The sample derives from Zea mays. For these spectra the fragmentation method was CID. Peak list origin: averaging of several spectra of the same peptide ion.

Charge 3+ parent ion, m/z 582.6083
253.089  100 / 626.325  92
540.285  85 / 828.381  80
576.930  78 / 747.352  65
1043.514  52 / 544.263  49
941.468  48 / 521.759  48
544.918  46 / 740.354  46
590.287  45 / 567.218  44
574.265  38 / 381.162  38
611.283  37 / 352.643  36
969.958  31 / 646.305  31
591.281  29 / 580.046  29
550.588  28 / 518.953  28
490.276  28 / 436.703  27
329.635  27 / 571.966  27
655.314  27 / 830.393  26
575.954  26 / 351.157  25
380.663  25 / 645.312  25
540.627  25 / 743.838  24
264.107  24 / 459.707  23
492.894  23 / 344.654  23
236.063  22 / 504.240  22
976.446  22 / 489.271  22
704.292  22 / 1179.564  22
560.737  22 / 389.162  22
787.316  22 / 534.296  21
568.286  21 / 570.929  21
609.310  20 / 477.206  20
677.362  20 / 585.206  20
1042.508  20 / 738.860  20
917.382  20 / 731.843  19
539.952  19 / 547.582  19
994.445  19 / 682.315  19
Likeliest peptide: DHWQHTLSDHLNSR
Est. probability: 99%
Formula: C74H108N26O24 | Calculated monoisotopic mass: 1744.8030 Da | Explained intensity: 40% | Cleavages seen: 8 of 13
Fragment assignments: {"253.09": "b2", "626.33": "y5", "828.38": "y7", "576.93": "parent-NH3^3", "747.35": "y12^2", "544.26": "y13^3", "941.47": "y8", "521.76": "y9^2", "590.29": "y10^2", "567.22": "b4", "352.64": "b5^2", "645.31": "y11-H2O^2", "459.71": "b7^2", "489.27": "y4", "1179.56": "y10", "560.74": "b9^2", "787.32": "b6-H2O", "1042.51": "y9"}